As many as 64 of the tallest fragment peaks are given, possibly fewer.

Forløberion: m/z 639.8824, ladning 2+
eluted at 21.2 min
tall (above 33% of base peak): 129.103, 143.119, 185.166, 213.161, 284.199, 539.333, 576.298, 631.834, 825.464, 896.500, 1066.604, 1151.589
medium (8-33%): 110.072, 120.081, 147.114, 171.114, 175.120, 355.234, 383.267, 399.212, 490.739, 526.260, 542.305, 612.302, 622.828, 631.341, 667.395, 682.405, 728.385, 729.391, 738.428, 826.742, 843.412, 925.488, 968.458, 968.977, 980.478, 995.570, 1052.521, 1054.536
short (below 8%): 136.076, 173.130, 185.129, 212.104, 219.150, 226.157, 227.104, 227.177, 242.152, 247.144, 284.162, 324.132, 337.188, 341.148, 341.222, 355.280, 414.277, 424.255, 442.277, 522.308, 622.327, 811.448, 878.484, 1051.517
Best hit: VLAVASAQPPAVR (confidence 99%)
Molecular formula: C57H99N17O16
Theoretical neutral mass: 1277.7456 Da
Precursor error: +3.7 ppm
Measured neutral mass: 1277.750 Da
Peak assignments:
* 175.120 = y1
* 442.277 = y4
* 539.333 = y5
* 667.395 = y6
* 738.428 = y7
* 825.464 = y8
* 896.500 = y9
* 995.570 = y10
* 1066.604 = y11
* 213.161 = b2
* 284.199 = b3
* 383.267 = b4
* 522.308 = y5-NH3
* 878.484 = y9-H2O
* 185.166 = a2
* 143.119 = int AV-CO
* 171.114 = int AV
* 185.129 = int LA
* 242.152 = int AVA
* 355.234 = int LAVA

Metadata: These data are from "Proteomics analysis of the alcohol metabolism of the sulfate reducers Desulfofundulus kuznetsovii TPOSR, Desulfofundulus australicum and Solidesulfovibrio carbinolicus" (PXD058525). Experimental condition: material: cells; genotype: wild type; treatment: electron donor: methanol; dose: 20 mM; medium: sulfate basal medium with cobalt and vitamin B12; time: mid-exponential phase. Enzyme used for proteolysis: trypsin. Fragment spectra were generated by HCD and measured on Orbitrap Exploris 480.